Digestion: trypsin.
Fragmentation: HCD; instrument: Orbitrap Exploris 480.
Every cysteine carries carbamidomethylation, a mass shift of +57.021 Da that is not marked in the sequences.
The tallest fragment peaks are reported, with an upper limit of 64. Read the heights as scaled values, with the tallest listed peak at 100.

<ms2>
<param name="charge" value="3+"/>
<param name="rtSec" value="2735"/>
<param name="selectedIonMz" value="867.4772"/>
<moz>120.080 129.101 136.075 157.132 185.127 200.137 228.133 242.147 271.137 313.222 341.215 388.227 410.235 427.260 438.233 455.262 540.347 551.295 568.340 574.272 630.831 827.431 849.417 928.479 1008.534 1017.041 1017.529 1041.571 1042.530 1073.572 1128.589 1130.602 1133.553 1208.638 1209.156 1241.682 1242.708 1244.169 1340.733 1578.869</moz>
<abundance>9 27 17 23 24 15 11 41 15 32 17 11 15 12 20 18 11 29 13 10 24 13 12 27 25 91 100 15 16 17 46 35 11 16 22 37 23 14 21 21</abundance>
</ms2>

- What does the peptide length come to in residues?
  Length: 24 residues.

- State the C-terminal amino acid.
  Arginine (R).

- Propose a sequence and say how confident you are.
  IAGVNIPDNKHTVISLTYIYGVGR
How sure: 99%
Not ruled out: none found

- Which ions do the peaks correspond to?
  immonium Y (136.075) | a2 (157.132) | b2 (185.127) | NI-CO internal (200.137) | NI internal (228.133) | b3 (242.147) | GVN internal (271.137) | a4 (313.222) | b4 (341.215) | y4 (388.227) | a5 (427.260) | b5-NH3 (438.233) | b5 (455.262) | a6 (540.347) | y5 (551.295) | b6 (568.340) | b12^2+ (630.831) | y7 (827.431) | y8 (928.479) | y18-NH3^2+ (1008.534) | y18^2+ (1017.041) | y9 (1041.571) | y19^2+ (1073.572) | y10 (1128.589) | y20^2+ (1130.602) | y22^2+ (1208.638) | y11 (1241.682) | y23^2+ (1244.169) | y12 (1340.733) | y14 (1578.869)

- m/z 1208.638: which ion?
  The peak at m/z 1208.638 is the ion y22^2+, which here means the last 22 residues (GVNIPDNKHTVISLTYIYGVGR), charge 2+.

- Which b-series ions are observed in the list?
  b2, b3, b4, b5, b6 and b12.

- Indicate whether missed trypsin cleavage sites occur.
  Missed cleavages: 1; C-terminal to K10.